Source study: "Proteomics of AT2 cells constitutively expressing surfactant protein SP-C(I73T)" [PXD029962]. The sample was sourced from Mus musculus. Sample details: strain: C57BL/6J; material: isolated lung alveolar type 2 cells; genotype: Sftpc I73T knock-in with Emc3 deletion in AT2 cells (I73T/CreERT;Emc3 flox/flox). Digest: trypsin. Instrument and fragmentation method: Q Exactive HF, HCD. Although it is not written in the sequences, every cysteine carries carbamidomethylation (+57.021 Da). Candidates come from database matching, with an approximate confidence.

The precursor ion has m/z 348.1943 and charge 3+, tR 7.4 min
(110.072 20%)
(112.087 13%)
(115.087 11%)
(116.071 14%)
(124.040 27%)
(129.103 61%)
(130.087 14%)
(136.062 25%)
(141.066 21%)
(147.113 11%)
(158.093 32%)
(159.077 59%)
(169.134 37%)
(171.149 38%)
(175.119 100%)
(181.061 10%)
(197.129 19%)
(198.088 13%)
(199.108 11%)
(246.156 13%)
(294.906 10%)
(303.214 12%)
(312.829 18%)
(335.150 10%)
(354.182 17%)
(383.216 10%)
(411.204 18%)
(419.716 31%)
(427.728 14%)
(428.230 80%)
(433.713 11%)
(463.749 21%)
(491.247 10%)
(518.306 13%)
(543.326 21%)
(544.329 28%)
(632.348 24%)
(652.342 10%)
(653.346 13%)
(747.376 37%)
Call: PVVDNSQKR (confidence 99%)
Modifications: none | Calculated mass: 1041.5567 Da | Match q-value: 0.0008 | Protein's organism: Mus musculus | Termini: one end was not made by the enzyme | Stretches of unproven order: P1-V2, S6-Q7
What each peak is: imm. R-NH3 = 112.087, y1-NH3 = 158.093, a2 = 169.134, y1 = 175.119, b2 = 197.129, y2 = 303.214, y4 = 518.306, y5 = 632.348, y6 = 747.376